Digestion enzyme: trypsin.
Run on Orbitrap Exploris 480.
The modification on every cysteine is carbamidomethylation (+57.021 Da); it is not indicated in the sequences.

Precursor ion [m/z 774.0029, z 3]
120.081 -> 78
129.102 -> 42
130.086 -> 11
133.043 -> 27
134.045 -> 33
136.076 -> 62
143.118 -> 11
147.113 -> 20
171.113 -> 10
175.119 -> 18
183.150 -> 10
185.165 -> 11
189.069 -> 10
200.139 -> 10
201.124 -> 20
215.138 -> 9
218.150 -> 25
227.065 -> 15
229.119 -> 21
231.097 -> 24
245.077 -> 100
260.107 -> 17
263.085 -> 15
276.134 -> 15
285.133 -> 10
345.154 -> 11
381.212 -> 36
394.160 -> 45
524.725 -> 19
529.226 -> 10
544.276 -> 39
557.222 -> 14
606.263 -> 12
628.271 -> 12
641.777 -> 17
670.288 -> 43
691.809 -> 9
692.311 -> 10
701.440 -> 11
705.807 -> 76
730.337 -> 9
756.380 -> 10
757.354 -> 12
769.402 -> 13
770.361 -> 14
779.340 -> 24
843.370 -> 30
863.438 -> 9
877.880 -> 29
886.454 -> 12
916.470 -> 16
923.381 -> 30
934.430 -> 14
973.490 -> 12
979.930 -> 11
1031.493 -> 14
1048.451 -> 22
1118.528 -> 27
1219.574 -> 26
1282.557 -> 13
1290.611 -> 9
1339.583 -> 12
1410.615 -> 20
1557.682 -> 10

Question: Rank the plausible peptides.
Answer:
* SHREPYYDYAGAFQCLVED [0.99]

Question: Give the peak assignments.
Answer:
ion	m/z
imm F	120.081
imm C(cam)	133.043
y1	134.045
imm Y	136.076
int(VE-CO)	201.124
int(VE)	229.119
y2-H2O	245.077
y2	263.085
int(FQ)	276.134
b8 2+	524.725
b9 2+	606.263
b10 2+	641.777
b11 2+	670.288
b12 2+	705.807
b6	770.361
b13 2+	779.340
b14 2+	843.370
b15 2+	923.381
b16 2+	979.930
b8	1048.451
b10	1282.557
b11	1339.583
b12	1410.615
b13	1557.682

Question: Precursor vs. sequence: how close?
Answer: By calculation the m/z is 774.0040, which means an error of -1.5 ppm.

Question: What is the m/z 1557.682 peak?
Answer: That's b13 at m/z 1557.682, in other words the first 13 residues (SHREPYYDYAGAF), charge 1+.

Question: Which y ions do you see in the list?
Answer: y1 and y2.